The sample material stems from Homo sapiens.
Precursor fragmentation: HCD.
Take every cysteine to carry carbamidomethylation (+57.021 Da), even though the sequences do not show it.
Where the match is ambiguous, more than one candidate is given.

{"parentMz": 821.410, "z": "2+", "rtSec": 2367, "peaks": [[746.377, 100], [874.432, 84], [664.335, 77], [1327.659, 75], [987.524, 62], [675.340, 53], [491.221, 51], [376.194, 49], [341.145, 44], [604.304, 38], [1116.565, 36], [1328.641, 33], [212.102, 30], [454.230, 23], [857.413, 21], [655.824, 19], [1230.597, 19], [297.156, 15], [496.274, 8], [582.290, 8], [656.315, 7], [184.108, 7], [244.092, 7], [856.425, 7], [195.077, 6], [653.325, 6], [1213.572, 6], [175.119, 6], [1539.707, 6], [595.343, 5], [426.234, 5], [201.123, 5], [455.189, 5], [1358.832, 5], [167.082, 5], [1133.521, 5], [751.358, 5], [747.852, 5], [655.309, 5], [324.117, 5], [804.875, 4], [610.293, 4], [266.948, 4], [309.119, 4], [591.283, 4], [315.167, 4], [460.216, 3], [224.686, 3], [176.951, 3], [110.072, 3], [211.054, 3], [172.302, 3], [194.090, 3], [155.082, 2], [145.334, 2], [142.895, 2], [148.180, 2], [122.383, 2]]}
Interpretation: LSNPNELQAAIDSNR, probability 99%
PTMs: none
Calculated monoisotopic mass: 1640.8118 Da
Protein: AT-rich interactive domain-containing protein 3A (ARID3A, Q99856)
Residues: 332-346
Species: Homo sapiens
Neutral mass: 1640.805 Da
Residues the ladder does not order: L1-S2, S13-N14
Assigned peaks:
175.119 → y1
184.108 → int NP-CO
201.123 → b2
212.102 → int NP
244.092 → int NE
297.156 → b3-H2O
315.167 → b3
341.145 → int PNE
376.194 → y3
454.230 → int PNEL
455.189 → int NPNE
491.221 → y4
582.290 → int PNELQ
604.304 → y5
653.325 → int PNELQA
655.309 → b6
655.824 → y12-NH3^2
664.335 → y12^2
675.340 → y6
746.377 → y7
751.358 → b7-NH3
856.425 → y8-H2O
857.413 → y8-NH3
874.432 → y8
987.524 → y9
1116.565 → y10
1213.572 → y11-NH3
1230.597 → y11
1327.659 → y12